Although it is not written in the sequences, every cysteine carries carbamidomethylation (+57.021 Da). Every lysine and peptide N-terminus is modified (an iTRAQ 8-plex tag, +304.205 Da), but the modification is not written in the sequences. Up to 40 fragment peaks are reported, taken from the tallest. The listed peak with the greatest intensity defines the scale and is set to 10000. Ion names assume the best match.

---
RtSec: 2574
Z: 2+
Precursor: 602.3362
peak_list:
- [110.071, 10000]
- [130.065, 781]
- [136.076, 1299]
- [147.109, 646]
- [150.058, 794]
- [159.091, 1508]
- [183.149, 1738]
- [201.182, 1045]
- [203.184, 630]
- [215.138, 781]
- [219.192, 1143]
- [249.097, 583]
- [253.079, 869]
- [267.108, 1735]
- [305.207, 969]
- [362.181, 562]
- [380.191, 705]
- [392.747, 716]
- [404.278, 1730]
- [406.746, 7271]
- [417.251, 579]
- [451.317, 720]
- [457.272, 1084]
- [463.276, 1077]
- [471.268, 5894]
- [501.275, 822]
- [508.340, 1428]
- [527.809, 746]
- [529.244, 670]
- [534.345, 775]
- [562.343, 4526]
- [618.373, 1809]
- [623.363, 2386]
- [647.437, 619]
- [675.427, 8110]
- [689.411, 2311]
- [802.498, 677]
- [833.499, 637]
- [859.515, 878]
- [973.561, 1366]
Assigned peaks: y1 at 150.058, y4 at 529.244, b2 at 463.276, b3 at 562.343, b4 at 675.427, b5++ at 406.746, b6++ at 471.268, b7++ at 527.809, a3 at 534.345, a4 at 647.437, int HE-H2O at 249.097, int HE at 267.108, int IHE-H2O at 362.181, int IHE at 380.191, immonium H at 110.071, whole tag at 305.207
Call: GTVIHELM (confidence 95%)
Modified residues: only the fixed ones; Calculated monoisotopic mass: 1202.6636 Da; Mass error: -4.8 ppm; Bond coverage: 6 of 7

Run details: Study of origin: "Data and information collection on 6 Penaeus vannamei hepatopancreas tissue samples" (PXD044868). Species of origin: Penaeus vannamei. The digesting enzyme was trypsin. Instrument | Q Exactive HF.